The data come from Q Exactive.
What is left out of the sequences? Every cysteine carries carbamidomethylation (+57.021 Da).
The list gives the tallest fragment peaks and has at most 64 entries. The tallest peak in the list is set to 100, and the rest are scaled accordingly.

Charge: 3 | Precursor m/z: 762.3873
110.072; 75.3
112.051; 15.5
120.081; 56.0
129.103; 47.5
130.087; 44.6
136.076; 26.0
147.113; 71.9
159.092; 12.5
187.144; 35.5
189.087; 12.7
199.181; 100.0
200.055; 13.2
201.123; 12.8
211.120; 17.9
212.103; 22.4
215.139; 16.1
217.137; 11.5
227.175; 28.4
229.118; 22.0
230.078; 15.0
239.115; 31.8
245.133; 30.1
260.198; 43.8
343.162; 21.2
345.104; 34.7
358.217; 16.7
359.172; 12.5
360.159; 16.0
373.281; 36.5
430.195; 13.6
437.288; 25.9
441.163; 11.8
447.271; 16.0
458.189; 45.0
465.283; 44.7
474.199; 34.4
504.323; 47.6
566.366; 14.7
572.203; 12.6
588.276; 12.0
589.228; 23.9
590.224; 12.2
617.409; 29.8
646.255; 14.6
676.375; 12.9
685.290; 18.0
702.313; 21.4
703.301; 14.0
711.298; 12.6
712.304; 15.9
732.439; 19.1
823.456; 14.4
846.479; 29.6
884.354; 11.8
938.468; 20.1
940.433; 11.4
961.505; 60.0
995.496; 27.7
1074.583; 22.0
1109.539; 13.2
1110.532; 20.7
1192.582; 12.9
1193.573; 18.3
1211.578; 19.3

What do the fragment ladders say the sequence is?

At charge 3+, a precursor m/z of 762.3873 gives a neutral mass of 2284.140 Da.

y ladder, read from the C-terminal end, beginning with water plus a proton (19.018):
y1 147.113: +128.095 = K
y2 260.198: +113.085 = L/I
y3 373.281: +113.083 = L/I
y4 504.323: +131.042 = M
y5 617.409: +113.086 = L/I
y6 732.439: +115.030 = D
y7 846.479: +114.040 = N
y8 961.505: +115.026 = D
y9 1074.583: +113.078 = L/I
Step from the final y ion to the whole peptide (MH+): 1210.56 = residues left unassigned

b series, read from the N-terminus, starting from a proton (1.007):
b2 227.175: +226.168 = possibly L/I + L/I
b4 465.283: +238.108 = maybe H + T; order not shown
b6 676.375: +211.092 = maybe N + P; order not shown
b7 823.456: +147.081 = F
b8 938.468: +115.012 = possibly D
b9 995.496: +57.028 = G
b10 1110.532: +115.036 = possibly D
b11 1211.578: +101.046 = T

Result: <gap 226.168><gap 238.108><gap 211.092>F<gap 115.012>G<gap 115.036>TLDNDLMLLK, incomplete where a mass is shown. Each L may be isoleucine.

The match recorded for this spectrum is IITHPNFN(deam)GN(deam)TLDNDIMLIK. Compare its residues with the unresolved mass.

II accounts for the 226.168 gap (calc. 226.168).
TH accounts for the 238.108 gap (calc. 238.107).
PN accounts for the 211.092 gap (calc. 211.096).
N(deam) accounts for the 115.012 gap (calc. 115.027).
N(deam) accounts for the 115.036 gap (calc. 115.027).
Peptide mass: 2284.141 Da (calculated).

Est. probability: 98%
Fragment ions:
110.072  immonium H
120.081  immonium F
129.103  y1-H2O
130.087  y1-NH3
147.113  y1
187.144  y3 2+
199.181  a2
201.123  internal LD-CO
211.120  internal TH-CO
212.103  internal PN
215.139  internal IT
217.137  internal IM-CO
227.175  b2
229.118  internal LD
230.078  internal DN
239.115  internal TH
245.133  internal IM
260.198  y2
343.162  internal LDN
345.104  internal DND
358.217  internal IML
359.172  internal PNF
360.159  internal DIM
373.281  y3
437.288  a4
447.271  b4-H2O
458.189  internal LDND
465.283  b4
474.199  internal PNFN(deam)
504.323  y4
617.409  y5
646.255  internal PNFN(deam)GN(deam)
676.375  b6
732.439  y6
823.456  b7
846.479  y7
938.468  b8
961.505  y8
995.496  b9
1074.583  y9
1110.532  b10
1193.573  b11-H2O
1211.578  b11